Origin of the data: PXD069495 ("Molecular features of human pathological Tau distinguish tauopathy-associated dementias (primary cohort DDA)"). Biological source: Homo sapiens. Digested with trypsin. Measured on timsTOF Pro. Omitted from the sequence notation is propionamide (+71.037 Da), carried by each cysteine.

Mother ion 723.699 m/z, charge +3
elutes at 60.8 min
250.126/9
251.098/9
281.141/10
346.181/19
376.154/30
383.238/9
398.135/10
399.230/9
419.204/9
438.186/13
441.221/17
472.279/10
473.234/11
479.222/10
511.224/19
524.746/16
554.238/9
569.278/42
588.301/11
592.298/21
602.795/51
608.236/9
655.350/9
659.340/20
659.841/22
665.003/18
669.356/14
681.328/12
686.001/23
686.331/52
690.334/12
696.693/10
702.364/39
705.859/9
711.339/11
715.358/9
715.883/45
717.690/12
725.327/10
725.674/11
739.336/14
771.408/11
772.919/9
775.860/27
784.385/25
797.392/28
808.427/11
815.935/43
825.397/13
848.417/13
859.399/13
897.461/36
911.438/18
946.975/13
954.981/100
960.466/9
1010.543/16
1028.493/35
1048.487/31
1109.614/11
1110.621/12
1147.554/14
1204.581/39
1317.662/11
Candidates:
1. IM(ox)DYSLLLGVHNIDQHER (confident)
Modifications: oxidation on M2
Calculated monoisotopic mass: 2168.0684 Da
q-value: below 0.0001
Source protein: Phosphatidylinositol 4-phosphate 5-kinase type-1 gamma (PIP5K1C, O60331)
Location: 314-331
Measured neutral mass: 2168.075 Da
Fragment assignments: 441.221 (y3) | 569.278 (y4) | 797.392 (y6) | 911.438 (y7) | 1048.487 (y8) | 524.746 (y8++) | 1147.554 (y9) | 1204.581 (y10) | 602.795 (y10++) | 1317.662 (y11) | 659.340 (y11++) | 715.883 (y12++) | 815.935 (y14++) | 897.461 (y15++) | 954.981 (y16++) | 1028.493 (y17++) | 686.001 (y17+++) | 376.154 (b3) | 739.336 (b6) | 608.236 (b5-H2O) | 711.339 (a6) | 702.364 (precursor-CH4SO+++) | 717.690 (precursor-H2O+++) | 659.841 (y11++ isotope) | 686.331 (y17+++ isotope)